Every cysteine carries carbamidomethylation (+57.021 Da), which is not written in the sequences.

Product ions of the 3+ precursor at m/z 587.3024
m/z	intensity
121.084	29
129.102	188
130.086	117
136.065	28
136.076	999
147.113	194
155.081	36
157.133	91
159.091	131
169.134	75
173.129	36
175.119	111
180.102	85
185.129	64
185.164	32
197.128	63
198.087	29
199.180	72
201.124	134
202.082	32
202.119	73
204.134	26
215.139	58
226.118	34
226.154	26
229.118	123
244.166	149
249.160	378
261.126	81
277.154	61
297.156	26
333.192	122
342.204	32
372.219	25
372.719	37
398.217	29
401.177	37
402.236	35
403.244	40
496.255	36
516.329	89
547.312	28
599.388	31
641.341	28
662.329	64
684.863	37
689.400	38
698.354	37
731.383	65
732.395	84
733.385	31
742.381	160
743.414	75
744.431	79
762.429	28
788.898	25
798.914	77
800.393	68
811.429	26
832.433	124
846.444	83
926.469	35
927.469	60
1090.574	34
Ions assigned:
mz,ion
129.10,y1-H2O
130.09,y1-NH3
136.08,immonium Y
147.11,y1
159.09,immonium W
173.13,int SL-CO
197.13,int LT-H2O
201.12,int SL
215.14,int LT
229.12,int LD
249.16,a2
277.15,b2
333.19,y2
496.26,y3
641.34,y10++
684.86,y11++
698.35,y5
742.38,y12++
798.91,y13++
811.43,y6
926.47,y7
Leading candidate: YLDSLNKDLTTYWK, high
Modified residues: none; Formula: C82H122N18O25; Error: +1.4 ppm; Bond coverage: 10 of 13; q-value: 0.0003; Order not shown by the fragments: L5-K7

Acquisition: The sample was obtained from Nematostella vectensis. Protease used: trypsin. The instrument in this experiment was Q Exactive; ions were fragmented by HCD.